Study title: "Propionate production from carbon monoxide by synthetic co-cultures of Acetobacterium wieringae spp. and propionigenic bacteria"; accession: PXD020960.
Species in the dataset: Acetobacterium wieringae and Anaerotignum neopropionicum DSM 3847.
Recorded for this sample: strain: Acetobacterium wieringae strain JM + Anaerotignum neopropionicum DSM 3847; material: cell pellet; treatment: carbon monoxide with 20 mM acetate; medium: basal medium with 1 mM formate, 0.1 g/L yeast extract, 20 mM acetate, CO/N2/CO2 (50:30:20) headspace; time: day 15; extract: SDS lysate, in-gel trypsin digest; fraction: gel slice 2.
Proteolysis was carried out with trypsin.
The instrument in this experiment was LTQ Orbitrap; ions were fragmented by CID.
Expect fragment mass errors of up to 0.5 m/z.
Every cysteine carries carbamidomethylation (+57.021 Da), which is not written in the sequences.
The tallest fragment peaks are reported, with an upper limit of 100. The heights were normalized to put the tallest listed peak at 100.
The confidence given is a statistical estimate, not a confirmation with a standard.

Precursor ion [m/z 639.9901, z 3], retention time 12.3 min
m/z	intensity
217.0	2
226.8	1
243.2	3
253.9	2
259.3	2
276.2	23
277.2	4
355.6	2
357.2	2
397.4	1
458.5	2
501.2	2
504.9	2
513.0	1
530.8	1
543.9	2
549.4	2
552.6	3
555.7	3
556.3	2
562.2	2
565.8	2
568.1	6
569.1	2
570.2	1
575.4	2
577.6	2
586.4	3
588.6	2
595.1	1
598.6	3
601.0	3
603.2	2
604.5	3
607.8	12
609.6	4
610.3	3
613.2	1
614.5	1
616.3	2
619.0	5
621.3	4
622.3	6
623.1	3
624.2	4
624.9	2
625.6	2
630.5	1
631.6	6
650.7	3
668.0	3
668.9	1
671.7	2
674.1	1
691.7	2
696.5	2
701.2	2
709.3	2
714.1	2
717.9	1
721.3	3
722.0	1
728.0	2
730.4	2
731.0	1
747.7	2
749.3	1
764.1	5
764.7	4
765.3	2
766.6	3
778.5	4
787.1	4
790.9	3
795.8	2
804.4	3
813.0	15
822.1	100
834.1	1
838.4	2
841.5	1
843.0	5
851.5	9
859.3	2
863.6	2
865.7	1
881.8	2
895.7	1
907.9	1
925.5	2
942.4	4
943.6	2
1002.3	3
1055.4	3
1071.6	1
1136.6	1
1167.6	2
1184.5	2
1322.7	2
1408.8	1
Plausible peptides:
  SEEINKPEKVNTSADTR, confident, 99%
Mods: none
Calculated mass: 1916.9439 Da
Error: +2.4 ppm
Cleavages seen: 6 of 16
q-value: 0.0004
Protein: Transcription termination/antitermination protein NusG (nusG, A0A136WBP7)
Protein's organism: Anaerotignum neopropionicum
Observed mass: 1916.948 Da
Residues whose order the peaks leave open: S1-E2, N5-K6, P7-K9, V10-D15, T16-R17
Assigned peaks:
276.2: y2
609.6: y11²⁺
730.4: y13²⁺
787.1: y14²⁺
851.5: y15²⁺
1055.4: b9
822.1: b15²⁺
813.0: b15-H2O²⁺